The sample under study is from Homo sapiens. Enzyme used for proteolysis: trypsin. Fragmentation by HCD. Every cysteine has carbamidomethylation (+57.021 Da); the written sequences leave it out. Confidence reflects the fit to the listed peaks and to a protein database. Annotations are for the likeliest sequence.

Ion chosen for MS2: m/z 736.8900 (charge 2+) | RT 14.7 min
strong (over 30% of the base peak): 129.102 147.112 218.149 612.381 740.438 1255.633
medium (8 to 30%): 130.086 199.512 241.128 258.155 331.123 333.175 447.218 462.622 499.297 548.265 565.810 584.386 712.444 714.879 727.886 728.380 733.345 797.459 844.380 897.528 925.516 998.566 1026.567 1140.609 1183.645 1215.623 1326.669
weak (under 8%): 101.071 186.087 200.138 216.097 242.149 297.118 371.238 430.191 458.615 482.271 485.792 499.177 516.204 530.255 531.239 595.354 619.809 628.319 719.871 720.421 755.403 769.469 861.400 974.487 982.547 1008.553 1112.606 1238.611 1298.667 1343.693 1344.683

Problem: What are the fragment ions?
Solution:
  147.112 y1 +K
  218.149 y2 +A
  333.175 y3 +D
  447.218 y4 +N
  548.265 y5 +T
  733.345 y7 +GQ
  861.400 y8 +Q
  974.487 y9 +I
  1215.623 y11 +LQ
  258.155 b2 +TR
  371.238 b3 +L
  499.297 b4 +Q
  612.381 b5 +I
  740.438 b6 +Q
  797.459 b7 +G
  925.516 b8 +Q
  1026.567 b9 +T
  1140.609 b10 +N
  1255.633 b11 +D
  628.319 b11++
  1326.669 b12 +A
  129.102 y1-H2O
  130.086 y1-NH3
  200.138 y2-H2O
  430.191 y4-NH3
  530.255 y5-H2O
  531.239 y5-NH3
  844.380 y8-NH3
  241.128 b2-NH3
  482.271 b4-NH3
  595.354 b5-NH3
  1008.553 b9-H2O
  1238.611 b11-NH3
  619.809 b11-NH3++
  584.386 a5
  712.444 a6
  769.469 a7
  897.528 a8
  998.566 a9
  1112.606 a10
  1298.667 a12
  727.886 parent-H2O++
  728.380 parent-NH3++
  186.087 internal-QG
  216.097 internal-TN
  242.149 internal-LQ
  331.123 internal-TND
  101.071 imm(Q)

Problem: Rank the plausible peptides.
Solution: TRLQIQGQTNDAK
Confidence: 99%

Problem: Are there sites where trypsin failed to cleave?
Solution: 1, on the C-terminal side of R2.